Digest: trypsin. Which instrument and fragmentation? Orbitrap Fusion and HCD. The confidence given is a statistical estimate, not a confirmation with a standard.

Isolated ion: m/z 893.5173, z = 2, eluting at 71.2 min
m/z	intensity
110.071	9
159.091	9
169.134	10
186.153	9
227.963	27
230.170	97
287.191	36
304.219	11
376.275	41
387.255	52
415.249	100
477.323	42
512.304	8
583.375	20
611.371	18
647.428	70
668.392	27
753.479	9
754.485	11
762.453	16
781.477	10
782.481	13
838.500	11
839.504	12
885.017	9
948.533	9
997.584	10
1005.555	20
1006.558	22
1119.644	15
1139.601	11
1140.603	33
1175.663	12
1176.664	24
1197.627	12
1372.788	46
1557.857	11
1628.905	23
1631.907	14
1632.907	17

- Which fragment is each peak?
  b2 (415.249) | tag ion (230.170) | y4 (647.428) | a2 (387.255) | y2 (477.323) | y1 (376.275) | b1 (287.191) | b5 (668.392) | b8-H2O (1006.558) | a4 (583.375) | y7 (1005.555) | b4 (611.371) | y5 (762.453) | y9 (1175.663) | b9 (1139.601) | b7 (838.500) | b6 (781.477) | a6 (753.479) | imm(W) (159.091) | y6 (948.533) | b3 (512.304)

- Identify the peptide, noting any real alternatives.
  (+229.16)-GQPVGLGWDGITK(+229.16) (0.99)

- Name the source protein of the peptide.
  Tropomodulin, isoform N (tmod, A0A0B4K6N4), residues 244 to 256; it is shared, with other genes numbering 3.

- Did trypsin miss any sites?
  None present.

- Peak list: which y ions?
  y1, y2, y4, y5, y6, y7 and y9.

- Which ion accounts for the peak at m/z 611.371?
  The peak at m/z 611.371 belongs to b4, i.e. the first 4 residues (GQPV), charge 1+.